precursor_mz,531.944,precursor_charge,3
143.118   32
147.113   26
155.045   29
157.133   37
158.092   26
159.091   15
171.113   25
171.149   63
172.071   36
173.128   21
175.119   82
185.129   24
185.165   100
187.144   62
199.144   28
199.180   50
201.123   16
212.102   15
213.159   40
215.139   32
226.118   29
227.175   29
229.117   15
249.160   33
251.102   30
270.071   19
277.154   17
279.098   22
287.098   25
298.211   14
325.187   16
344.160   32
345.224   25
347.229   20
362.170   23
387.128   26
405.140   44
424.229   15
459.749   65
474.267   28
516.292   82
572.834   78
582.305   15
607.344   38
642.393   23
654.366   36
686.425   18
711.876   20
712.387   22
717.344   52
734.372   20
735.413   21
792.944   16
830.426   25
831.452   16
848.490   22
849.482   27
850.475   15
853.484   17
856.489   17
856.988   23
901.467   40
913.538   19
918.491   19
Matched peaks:
- y9++, 516.292
- y1, 175.119
- y10++, 572.834
- y8++, 459.749
- y6-NH3, 717.344
- y8-NH3, 901.467
- b2, 172.071
- y11++, 654.366
- b2-NH3, 155.045
- y1-NH3, 158.092
- y7-NH3, 830.426
- b3, 287.098
- y12++, 711.876
- y6, 734.372
- y8, 918.491
- b3-NH3, 270.071
- y7++, 424.229
- internal LIA, 298.211
Assignment: GNDYLIALGSQRMR (0.99)
Chemical formula: C67H112N22O21S | Explained intensity: 35% | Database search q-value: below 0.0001 | Neutral mass: 1592.810 Da

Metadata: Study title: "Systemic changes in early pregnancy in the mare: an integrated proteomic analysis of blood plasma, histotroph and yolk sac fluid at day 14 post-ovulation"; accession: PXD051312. The sample was obtained from Equus caballus. The protein sample was treated with trypsin for digestion. The data were collected using HCD fragmentation.